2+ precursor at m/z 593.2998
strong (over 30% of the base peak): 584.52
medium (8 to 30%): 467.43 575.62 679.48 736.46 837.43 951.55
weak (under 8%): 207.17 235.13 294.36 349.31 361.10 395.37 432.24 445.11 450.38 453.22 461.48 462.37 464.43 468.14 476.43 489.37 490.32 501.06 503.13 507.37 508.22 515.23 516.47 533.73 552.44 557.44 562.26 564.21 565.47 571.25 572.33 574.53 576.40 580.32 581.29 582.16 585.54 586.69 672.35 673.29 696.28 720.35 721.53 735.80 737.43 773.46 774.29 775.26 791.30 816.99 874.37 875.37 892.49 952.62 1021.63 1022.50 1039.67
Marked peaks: y(2)+ at 294.36, y(3)+ at 395.37, y(6)+ at 679.48, y(7)+ at 736.46, y(8)+ at 837.43, y(9)+ at 951.55, y(9)++ at 476.43, b(2)+ at 235.13, b(3)+ at 349.31, b(4)+ at 450.38, b(5)+ at 507.37, b(6)+ at 564.21, y(9)-H2O++ at 467.43, b(4)-H2O+ at 432.24, b(5)-H2O+ at 489.37, a(2)+ at 207.17, p-H2O++ at 584.52, y(7)+ isotope at 737.43, y(9)+ isotope at 952.62
Candidate: YANTGGNITFK
Certainty: almost certain
Calculated monoisotopic mass: 1184.5826 Da
Bonds covered: 7 of 10
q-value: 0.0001

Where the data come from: The study's record names Bathymodiolus thermophilus and Bathymodiolus azoricus. The sample: material: gill tissue. The digestion used trypsin. Low-resolution MS/MS; allow 0.5 m/z on fragment masses.